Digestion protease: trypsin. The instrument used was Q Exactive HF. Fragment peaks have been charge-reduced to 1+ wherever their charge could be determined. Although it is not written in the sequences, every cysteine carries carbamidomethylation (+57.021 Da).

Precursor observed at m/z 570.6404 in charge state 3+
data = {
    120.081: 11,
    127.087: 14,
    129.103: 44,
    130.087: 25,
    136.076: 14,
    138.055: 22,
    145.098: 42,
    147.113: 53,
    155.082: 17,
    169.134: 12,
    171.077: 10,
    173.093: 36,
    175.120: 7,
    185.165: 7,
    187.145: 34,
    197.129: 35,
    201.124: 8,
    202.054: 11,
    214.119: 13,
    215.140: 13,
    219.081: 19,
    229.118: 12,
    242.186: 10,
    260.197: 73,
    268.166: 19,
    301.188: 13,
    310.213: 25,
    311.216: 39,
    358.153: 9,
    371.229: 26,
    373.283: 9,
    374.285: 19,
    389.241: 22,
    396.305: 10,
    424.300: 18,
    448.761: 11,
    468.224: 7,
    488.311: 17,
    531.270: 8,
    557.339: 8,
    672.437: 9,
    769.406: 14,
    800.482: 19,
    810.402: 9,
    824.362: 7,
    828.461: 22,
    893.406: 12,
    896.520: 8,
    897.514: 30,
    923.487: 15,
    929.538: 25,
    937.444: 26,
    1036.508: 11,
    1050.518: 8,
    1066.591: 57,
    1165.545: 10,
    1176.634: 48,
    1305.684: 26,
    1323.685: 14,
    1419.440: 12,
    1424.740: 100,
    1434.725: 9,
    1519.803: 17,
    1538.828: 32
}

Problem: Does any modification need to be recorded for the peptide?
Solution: None.

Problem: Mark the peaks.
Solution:
mz,ion
1424.740,y12
260.197,y2
1066.591,y9
147.113,y1
1176.634,y10-H2O
129.103,y1-H2O
145.098,a2
173.093,b2
197.129,internal-TL-H2O
187.145,internal-TL-CO
371.229,y3-H2O
1305.684,y11-H2O
929.538,y8
130.087,y1-NH3
389.241,y3
268.166,b3-H2O
800.482,y7
1519.803,y13-H2O
488.311,y4
155.082,b2-H2O
1323.685,y11
769.406,y13²⁺
215.140,internal-TL
893.406,b8-NH3
229.118,internal-VE
242.186,y2-H2O
672.437,y6
201.124,internal-VE-CO

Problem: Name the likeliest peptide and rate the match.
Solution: ATLTEQHEQALVELK (secure, 99%)

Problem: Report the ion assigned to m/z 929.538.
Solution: The annotation at m/z 929.538 is y8, which stands for the last 8 residues (EQALVELK), charge 1+.

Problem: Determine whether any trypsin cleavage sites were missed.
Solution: There are none.

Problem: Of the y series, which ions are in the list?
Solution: y1, y2, y3, y4, y6, y7, y8, y9, y11, y12 and y13.